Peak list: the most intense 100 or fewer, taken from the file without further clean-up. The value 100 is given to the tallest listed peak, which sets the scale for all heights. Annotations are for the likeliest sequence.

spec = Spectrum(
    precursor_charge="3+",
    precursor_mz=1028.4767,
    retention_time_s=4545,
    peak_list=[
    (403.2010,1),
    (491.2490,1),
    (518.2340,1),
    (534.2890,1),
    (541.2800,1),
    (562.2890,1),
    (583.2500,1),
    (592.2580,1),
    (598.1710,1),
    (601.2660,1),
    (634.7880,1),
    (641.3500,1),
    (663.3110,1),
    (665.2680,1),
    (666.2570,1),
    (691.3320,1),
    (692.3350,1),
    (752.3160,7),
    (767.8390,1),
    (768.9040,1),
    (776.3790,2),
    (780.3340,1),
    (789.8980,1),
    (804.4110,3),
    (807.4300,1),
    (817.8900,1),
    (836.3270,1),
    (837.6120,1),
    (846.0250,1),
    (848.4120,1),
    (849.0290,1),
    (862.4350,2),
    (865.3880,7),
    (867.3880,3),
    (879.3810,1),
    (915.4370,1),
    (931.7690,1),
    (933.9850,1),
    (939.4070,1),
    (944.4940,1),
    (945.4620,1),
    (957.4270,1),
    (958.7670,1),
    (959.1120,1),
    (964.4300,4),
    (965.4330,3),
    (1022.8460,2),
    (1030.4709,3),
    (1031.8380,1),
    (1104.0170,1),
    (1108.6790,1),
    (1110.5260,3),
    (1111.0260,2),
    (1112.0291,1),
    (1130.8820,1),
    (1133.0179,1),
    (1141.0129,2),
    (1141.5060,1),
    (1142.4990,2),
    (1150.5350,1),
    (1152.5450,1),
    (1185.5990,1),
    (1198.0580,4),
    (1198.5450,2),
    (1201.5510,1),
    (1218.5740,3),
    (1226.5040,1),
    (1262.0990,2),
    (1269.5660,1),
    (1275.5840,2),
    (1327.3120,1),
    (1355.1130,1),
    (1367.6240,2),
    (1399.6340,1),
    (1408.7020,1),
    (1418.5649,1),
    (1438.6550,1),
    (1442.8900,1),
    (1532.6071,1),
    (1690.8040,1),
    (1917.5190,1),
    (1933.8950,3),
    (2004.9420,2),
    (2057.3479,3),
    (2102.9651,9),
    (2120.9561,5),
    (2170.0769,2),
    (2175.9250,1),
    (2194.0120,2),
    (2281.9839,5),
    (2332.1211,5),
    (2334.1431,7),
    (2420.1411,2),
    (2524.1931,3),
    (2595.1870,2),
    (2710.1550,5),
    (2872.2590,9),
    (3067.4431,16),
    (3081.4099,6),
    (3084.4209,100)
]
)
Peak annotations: 1110.5260: y18++, 2334.1431: y19, 592.2580: b5, 867.3880: b15++, 1111.0260: y18++ isotope
Peptide: [+42.0106]-MMTSVGTNRARGNWEQPQNQNQTQHK - 25%
Observed mass: 3082.408 Da

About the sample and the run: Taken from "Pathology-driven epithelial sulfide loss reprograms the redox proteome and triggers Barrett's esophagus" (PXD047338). The specimen is from Homo sapiens. Sample details: material: esophageal biopsy. The protein sample was treated with trypsin for digestion. Instrument used: timsTOF Pro 2.